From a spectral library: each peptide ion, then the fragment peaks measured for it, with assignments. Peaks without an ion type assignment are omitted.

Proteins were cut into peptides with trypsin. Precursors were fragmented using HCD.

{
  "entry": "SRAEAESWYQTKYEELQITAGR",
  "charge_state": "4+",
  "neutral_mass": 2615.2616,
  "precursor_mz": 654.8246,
  "ions": {"212.103": [21.34, "TAG-H2O internal"], "215.114": [30.22, "y2-NH3+"], "227.116": [19.73, "b2-NH3+"], "230.114": [16.37, "TAG internal"], "232.141": [20.24, "y2+"], "244.140": [10.96, "b2+"], "286.151": [19.63, "y3-NH3+"], "298.149": [9.39, "b3-NH3+"], "303.177": [34.18, "y3+"], "314.181": [6.32, "y6-H2O++"], "387.200": [8.01, "y4-NH3+"], "404.225": [100.00, "y4+"], "416.222": [9.10, "a4+"], "422.157": [9.50, "YEE internal"], "427.195": [8.51, "b4-NH3+"], "444.221": [23.61, "b4+"], "515.259": [10.16, "b5+"], "517.310": [60.06, "y5+"], "616.304": [24.13, "a6+"], "628.346": [18.57, "y6-NH3+"], "644.299": [35.89, "b6+"], "703.336": [20.95, "a7+"], "713.319": [15.83, "b7-H2O+"], "731.332": [35.91, "b7+"], "758.450": [6.11, "y7+"], "889.414": [35.96, "a8+"], "917.414": [20.48, "b8+"], "1052.479": [19.75, "a9+"], "1080.481": [13.05, "b9+"], "1179.597": [6.22, "y10+"], "1208.526": [10.31, "b10+"], "1291.571": [7.29, "b11-H2O+"], "1309.596": [7.73, "b11+"]}
}
Match confidence: 0.99